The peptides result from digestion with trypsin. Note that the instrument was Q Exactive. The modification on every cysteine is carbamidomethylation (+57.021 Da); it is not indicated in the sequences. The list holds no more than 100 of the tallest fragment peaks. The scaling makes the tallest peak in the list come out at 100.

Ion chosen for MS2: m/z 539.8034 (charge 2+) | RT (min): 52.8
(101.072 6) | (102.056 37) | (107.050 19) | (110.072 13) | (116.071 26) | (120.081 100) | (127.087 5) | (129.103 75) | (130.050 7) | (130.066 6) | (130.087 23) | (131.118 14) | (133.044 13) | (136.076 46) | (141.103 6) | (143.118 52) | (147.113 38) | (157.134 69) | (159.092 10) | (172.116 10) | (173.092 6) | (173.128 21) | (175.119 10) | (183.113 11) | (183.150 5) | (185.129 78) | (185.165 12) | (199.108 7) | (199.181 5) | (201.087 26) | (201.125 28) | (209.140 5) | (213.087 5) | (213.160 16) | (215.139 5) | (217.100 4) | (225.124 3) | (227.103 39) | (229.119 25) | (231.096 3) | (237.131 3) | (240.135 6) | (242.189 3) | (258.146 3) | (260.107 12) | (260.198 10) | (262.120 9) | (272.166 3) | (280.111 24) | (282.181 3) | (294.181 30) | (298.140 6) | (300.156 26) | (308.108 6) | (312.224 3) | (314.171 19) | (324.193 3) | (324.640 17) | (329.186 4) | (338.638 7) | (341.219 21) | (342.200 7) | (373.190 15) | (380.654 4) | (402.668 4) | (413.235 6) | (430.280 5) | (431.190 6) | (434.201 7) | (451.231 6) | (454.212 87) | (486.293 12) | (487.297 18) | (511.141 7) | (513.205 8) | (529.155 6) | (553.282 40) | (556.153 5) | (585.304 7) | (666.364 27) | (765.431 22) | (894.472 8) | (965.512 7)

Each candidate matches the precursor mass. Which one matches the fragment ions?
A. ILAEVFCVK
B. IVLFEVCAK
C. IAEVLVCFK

C: IAEVLVCFK. Tally of matched b and y ions: 3 for A, 3 for B and 11 for C.

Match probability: 0.99
Peak identities: 147.11 -> y1 +K | 294.18 -> y2 +F | 454.21 -> y3 +C | 553.28 -> y4 +V | 666.36 -> y5 +L | 765.43 -> y6 +V | 894.47 -> y7 +E | 965.51 -> y8 +A | 185.13 -> b2 +IA | 314.17 -> b3 +E | 413.24 -> b4 +V | 129.10 -> y1-H2O | 130.09 -> y1-NH3 | 157.13 -> a2 | 300.16 -> internal AEV | 324.19 -> internal EVL-H2O | 342.20 -> internal EVL | 373.19 -> internal LVC | 102.06 -> imm(E) | 120.08 -> imm(F) | 133.04 -> imm(C(cam))